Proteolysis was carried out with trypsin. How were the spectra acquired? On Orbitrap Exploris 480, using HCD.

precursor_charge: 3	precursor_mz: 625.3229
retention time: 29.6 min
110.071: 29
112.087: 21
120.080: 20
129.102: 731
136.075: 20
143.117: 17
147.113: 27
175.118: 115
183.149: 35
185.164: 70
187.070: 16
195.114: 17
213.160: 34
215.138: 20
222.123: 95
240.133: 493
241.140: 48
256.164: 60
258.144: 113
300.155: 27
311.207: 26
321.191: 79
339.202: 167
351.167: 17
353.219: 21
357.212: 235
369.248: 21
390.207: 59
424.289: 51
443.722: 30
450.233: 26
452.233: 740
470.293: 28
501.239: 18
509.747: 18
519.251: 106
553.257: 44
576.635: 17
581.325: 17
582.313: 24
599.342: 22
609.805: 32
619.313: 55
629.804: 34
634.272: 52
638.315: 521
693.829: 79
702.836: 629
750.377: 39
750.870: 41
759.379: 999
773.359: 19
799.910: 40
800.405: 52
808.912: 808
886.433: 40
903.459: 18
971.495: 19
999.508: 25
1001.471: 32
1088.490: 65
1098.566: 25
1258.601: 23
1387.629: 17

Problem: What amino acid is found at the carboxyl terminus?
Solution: R, arginine.

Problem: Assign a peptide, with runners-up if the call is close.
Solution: EKVIEGISDLRDETNR 99%

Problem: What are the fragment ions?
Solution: {"y1": 175.118, "y3": 390.207, "y4": 519.251, "y5": 634.272, "y7": 903.459, "y7++": 452.233, "y8++": 509.747, "y9++": 553.257, "y10++": 609.805, "y11++": 638.315, "y12++": 702.836, "y13++": 759.379, "y14++": 808.912, "b2": 258.144, "b3": 357.212, "b4": 470.293, "b5": 599.342, "b9": 971.495, "y4-H2O": 501.239, "y7-NH3": 886.433, "y7-NH3++": 443.722, "y8-NH3": 1001.471, "y9-NH3": 1088.490, "y11-NH3": 1258.601, "y11-NH3++": 629.804, "y12-NH3": 1387.629, "y12-H2O++": 693.829, "y13-H2O++": 750.377, "y13-NH3++": 750.870, "y14-H2O++": 799.910, "y14-NH3++": 800.405, "b2-H2O": 240.133, "b3-H2O": 339.202, "b5-H2O": 581.325, "b5-NH3": 582.313, "precursor-H2O+++": 619.313, "VI-CO internal": 185.164, "EG internal": 187.070, "VI internal": 213.160, "IEG internal": 300.155, "immonium R-NH3": 112.087}